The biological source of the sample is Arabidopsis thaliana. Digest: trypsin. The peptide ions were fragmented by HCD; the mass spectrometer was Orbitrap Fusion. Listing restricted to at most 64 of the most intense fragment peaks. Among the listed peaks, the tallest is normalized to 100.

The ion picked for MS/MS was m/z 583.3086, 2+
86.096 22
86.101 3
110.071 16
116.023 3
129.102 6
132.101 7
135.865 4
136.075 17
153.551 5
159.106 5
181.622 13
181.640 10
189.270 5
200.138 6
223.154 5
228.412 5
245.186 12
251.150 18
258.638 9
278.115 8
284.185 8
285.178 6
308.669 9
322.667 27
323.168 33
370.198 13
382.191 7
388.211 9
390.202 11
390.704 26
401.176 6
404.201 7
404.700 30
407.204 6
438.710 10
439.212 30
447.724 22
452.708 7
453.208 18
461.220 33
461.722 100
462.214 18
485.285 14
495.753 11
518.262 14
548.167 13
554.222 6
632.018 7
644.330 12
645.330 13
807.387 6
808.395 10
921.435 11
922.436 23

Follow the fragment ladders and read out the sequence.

Given a precursor m/z of 583.3086 and a charge of 2+, the neutral mass equals 1164.603 Da.

b series, read from the N-terminus, beginning at a proton (1.007):
b2 251.150: +250.143 = a gap that could be H + L/I
b3 388.211: +137.061 = H
b5 644.330: +256.119 = tentatively Q + Q
b6 807.387: +163.057 = Y
b7 921.435: +114.048 = N
Whole peptide (MH+, less water) minus the last b ion: 226.16 = tentatively L/I + L/I

These singly charged ions give only part of the sequence: [gap 250.143]H[gap 256.119]YN[gap 226.16].

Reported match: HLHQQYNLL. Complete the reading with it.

250.143 Da is HL, whose residues add up to 250.143.
256.119 Da is QQ, whose residues add up to 256.117.
226.16 Da is LL, whose residues add up to 226.168.
Whole peptide: calculated 1164.604 Da, measured 1164.603.

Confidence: high
Identified fragments:
- 86.096: L/I immonium
- 110.071: H immonium
- 132.101: y1
- 136.075: Y immonium
- 223.154: a2
- 245.186: y2
- 251.150: b2
- 258.638: b4^2
- 322.667: b5^2
- 370.198: b3-18
- 388.211: b3
- 404.201: b6^2
- 452.708: b7-17^2
- 461.220: b7^2
- 644.330: b5
- 807.387: b6
- 921.435: b7